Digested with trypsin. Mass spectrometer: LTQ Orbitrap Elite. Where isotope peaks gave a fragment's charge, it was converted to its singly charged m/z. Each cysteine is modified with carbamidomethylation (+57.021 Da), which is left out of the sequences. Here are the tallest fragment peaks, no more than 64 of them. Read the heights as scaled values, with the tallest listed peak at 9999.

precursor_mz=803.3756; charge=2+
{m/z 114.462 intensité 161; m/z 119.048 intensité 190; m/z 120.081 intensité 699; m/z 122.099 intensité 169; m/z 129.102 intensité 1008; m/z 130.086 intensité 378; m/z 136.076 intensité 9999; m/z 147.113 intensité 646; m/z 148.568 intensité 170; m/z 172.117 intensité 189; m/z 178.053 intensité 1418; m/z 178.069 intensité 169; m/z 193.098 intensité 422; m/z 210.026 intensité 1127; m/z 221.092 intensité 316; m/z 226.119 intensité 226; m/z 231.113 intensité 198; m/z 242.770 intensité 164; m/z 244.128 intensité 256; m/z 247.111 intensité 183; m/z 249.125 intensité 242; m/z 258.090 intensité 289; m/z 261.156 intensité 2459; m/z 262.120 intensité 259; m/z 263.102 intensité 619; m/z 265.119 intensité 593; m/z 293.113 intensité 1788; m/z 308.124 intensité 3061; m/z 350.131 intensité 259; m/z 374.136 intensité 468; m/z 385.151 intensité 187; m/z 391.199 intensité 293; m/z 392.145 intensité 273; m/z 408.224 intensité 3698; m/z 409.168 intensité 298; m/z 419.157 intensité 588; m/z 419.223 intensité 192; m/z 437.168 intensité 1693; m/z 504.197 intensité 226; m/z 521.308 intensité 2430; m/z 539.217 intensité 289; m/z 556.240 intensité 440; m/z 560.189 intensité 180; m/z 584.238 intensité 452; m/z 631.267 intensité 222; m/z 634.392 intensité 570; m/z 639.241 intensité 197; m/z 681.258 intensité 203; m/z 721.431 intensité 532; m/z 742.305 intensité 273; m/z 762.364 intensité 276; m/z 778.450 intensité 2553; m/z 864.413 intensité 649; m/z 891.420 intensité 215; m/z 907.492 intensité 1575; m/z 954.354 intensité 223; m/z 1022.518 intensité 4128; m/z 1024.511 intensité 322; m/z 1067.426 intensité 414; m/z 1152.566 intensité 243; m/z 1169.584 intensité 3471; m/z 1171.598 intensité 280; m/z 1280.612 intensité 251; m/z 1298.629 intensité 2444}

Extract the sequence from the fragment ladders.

The neutral mass calculated from the precursor m/z 803.3756 and charge 2+ is 1604.737 Da.

y ladder from the C-terminus, baseline water + proton = 19.018:
y1 147.113: +128.095 = K
y2 261.156: +114.043 = N
y3 408.224: +147.068 = F
y4 521.308: +113.084 = L/I
y5 634.392: +113.084 = L/I
y6 721.431: +87.039 = S
y7 778.450: +57.019 = G
y8 907.492: +129.042 = E
y9 1022.518: +115.026 = D
y10 1169.584: +147.066 = F
y11 1298.629: +129.045 = E
From the final y ion to the full peptide (MH+): 307.11 = possibly C(+57.02) + F (order not shown)

b series, read from the N-terminus, starting from a proton (1.007):
b 308.124: +307.117 = possibly C(+57.02) + F (order not shown)
b 437.168: +129.044 = E
b 584.238: +147.070 = F

These singly charged ions give only part of the sequence: [307.117 Da]EFDEGSLLFNK. I and L are not distinguished.

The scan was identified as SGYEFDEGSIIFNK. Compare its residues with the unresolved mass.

SGY accounts for the 307.117 gap (calc. 307.117).
The whole peptide comes to 1604.736 Da, against 1604.737 measured.

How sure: 99%
Fragment annotation: immonium F (120.081); y1-H2O (129.102); y1-NH3 (130.086); immonium Y (136.076); y1 (147.113); int GY-CO (193.098); int GY (221.092); y2-NH3 (244.128); y2 (261.156); int FN (262.120); int FD (263.102); int YE-CO (265.119); int YE (293.113); b3 (308.124); int EFD-H2O (374.136); y3-NH3 (391.199); int EFD (392.145); y3 (408.224); b4-H2O (419.157); b4 (437.168); y4 (521.308); a5 (556.240); b5 (584.238); y5 (634.392); b6-H2O (681.258); y6 (721.431); y7 (778.450); y8 (907.492); b9-H2O (954.354); y9 (1022.518); b10-H2O (1067.426); y10-NH3 (1152.566); y10 (1169.584); y11-H2O (1280.612); y11 (1298.629)